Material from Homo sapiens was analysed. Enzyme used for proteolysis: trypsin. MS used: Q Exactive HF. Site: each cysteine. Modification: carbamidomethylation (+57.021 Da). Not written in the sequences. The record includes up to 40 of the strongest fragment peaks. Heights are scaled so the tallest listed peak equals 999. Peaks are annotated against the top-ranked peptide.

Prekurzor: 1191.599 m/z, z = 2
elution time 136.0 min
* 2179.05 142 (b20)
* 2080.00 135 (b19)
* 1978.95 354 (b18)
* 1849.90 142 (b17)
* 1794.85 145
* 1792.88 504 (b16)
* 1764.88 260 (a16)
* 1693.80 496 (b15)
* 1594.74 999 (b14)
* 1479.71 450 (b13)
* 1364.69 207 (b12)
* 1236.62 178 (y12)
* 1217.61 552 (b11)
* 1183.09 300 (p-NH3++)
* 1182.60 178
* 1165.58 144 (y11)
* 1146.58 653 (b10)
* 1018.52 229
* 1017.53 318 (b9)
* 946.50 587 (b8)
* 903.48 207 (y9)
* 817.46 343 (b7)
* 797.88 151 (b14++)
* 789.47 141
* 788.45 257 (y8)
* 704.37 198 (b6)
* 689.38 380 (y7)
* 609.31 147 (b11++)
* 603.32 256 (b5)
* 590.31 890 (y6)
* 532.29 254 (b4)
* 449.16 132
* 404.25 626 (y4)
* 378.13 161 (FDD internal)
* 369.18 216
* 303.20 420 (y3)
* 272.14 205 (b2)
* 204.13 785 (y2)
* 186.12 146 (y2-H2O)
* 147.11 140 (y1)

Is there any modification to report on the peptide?
No reportable modification.

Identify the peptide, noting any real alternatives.
1. RDFIATLEAEAFDDVVGETVGK | 0.99

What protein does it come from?
Microtubule-associated protein 4 (MAP4, P27816), residues 23 to 44.

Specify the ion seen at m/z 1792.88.
The annotation at m/z 1792.88 is b16, which stands for the first 16 residues (RDFIATLEAEAFDDVV), charge 1+.